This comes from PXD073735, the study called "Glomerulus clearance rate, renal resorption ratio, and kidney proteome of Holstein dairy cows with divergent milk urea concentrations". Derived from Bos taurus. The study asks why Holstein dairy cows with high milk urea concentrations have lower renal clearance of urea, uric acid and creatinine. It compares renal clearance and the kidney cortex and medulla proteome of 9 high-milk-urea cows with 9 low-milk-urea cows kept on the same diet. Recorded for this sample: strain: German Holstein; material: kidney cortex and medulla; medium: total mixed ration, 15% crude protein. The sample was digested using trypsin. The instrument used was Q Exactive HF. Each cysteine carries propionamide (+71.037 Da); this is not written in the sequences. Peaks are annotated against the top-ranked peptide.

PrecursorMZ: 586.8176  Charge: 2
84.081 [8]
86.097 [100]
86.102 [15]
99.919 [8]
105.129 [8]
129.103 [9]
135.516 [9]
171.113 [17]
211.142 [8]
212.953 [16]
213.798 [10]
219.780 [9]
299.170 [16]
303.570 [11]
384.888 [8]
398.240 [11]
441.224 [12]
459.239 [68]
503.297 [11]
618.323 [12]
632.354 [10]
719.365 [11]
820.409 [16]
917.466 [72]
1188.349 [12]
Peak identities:
y4 503.30
y5 618.32
y6 719.37
y7 820.41
y8 917.47
y8++ 459.24
int IP 211.14
immonium L/I 86.10
Assignment: AAIPTTDLQSR
Certainty: 0.99
Runners-up: nothing close
Modified residues: none; Chemical formula: C49H85N15O18; Calculated mass: 1171.6197 Da; Precursor error: +0.8 ppm; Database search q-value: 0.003; From protein: Flavin-containing monooxygenase 3 (FMO3, Q8HYJ9); Residues: 377-387; Protein's organism: Bos taurus; Precursor neutral mass: 1171.621 Da; Specificity: one end was not made by the enzyme; Order not shown by the fragments: A1-I3, L8-R11